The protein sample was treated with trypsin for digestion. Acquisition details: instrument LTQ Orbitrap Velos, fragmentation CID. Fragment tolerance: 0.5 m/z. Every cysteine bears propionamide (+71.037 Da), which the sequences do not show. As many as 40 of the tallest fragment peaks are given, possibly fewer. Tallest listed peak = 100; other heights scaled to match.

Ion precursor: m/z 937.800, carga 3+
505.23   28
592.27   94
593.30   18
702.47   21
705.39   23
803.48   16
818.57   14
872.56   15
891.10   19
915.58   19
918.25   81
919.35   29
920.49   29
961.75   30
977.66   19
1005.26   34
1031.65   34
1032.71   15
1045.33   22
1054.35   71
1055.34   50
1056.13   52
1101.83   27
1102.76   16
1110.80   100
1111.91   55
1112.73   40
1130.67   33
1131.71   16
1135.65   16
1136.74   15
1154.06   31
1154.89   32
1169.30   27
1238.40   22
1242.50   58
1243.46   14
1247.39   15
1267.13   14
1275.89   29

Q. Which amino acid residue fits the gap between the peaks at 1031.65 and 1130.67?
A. Here the gap is 99.02, a match for valine (V) with its residue mass of 99.07.

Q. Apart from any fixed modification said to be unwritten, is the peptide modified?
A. No, none to report.

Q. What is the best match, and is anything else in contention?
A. NDVFILTSSGTGAMESAVVNLLSWGDK
P(correct): 0.99

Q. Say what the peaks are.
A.
- 505.23: y4
- 592.27: y5
- 593.30: y5 isotope
- 702.47: b6
- 705.39: y6
- 803.48: b7
- 818.57: y7
- 872.56: b8-H2O
- 891.10: b18 2+
- 915.58: y8-NH3
- 918.25: y18 2+
- 961.75: y19 2+
- 977.66: b9
- 1005.26: y20 2+
- 1031.65: y9
- 1032.71: y9 isotope
- 1054.35: b21 2+
- 1101.83: b22-H2O 2+
- 1110.80: b22 2+
- 1130.67: y10
- 1131.71: y10 isotope
- 1135.65: b11
- 1154.06: b23 2+
- 1238.40: b24-H2O 2+
- 1242.50: y24 2+
- 1247.39: b24 2+
- 1275.89: b25 2+

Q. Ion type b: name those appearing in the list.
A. b6, b7, b9, b11, b18, b21, b22, b23, b24 and b25.

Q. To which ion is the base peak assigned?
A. m/z 1110.80 is b22 2+: the first 22 residues (NDVFILTSSGTGAMESAVVNLL), charge 2+.